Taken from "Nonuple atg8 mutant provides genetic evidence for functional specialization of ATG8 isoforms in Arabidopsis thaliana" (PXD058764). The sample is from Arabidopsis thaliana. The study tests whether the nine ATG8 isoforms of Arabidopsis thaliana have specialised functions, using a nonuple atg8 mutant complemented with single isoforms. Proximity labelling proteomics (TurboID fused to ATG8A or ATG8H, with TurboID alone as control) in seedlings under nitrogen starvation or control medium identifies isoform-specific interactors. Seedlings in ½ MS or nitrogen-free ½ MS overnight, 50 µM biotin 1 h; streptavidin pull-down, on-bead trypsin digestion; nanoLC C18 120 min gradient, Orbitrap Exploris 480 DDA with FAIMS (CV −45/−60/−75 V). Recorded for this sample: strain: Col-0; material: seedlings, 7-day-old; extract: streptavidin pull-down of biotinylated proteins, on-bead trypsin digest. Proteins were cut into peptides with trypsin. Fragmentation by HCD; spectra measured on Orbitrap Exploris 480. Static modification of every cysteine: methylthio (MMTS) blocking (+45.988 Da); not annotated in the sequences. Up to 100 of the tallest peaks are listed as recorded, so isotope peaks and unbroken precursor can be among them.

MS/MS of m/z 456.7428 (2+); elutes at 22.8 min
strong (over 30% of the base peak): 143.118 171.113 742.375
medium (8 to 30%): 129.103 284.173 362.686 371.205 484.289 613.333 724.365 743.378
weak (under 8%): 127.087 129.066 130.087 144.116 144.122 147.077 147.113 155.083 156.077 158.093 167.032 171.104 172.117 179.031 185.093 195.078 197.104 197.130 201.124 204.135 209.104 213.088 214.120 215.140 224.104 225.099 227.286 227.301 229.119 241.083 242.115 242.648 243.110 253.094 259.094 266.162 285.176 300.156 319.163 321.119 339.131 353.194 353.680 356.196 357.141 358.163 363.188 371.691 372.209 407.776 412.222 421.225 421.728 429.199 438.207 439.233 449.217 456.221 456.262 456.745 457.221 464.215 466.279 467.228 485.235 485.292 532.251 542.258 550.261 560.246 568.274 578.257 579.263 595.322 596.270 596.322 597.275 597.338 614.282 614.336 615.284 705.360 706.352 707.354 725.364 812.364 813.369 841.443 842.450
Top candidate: AVEELSHK (confident, 99%)
Modifications: none; Chemical formula: C39H65N11O14; Mass error: -0.2 ppm; Intensity explained: 80%; Bond coverage: 7 of 7; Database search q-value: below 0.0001; Precursor neutral mass: 911.471 Da
Matched peaks:
y1 147.113
y2 284.173
y3 371.205
y4 484.289
y4²⁺ 242.648
y5 613.333
y6 742.375
y6²⁺ 371.691
y7 841.443
y7²⁺ 421.225
b2 171.113
b3 300.156
b4 429.199
y1-H2O 129.103
y1-NH3 130.087
y2-H2O 266.162
y3-H2O 353.194
y4-H2O 466.279
y5-H2O 595.322
y6-H2O 724.365
y6-H2O²⁺ 362.686
y7-H2O²⁺ 412.222
a2 143.118
parent²⁺ 456.745
int. SH-CO 197.104
int. LS 201.124
int. SH 225.099
int. VE 229.119
int. EE-H2O 241.083
int. EE 259.094
int. VEE 358.163
int. ELSH 467.228
a2+i 144.122
b2+i 172.117
y2+i 285.176
y6-H2O²⁺+i 363.188
y3+i 372.209
y7²⁺+i 421.728
y4+i 485.292
y5-H2O+i 596.322
y5+i 614.336
y6-H2O+i 725.364
y6+i 743.378
y7+i 842.450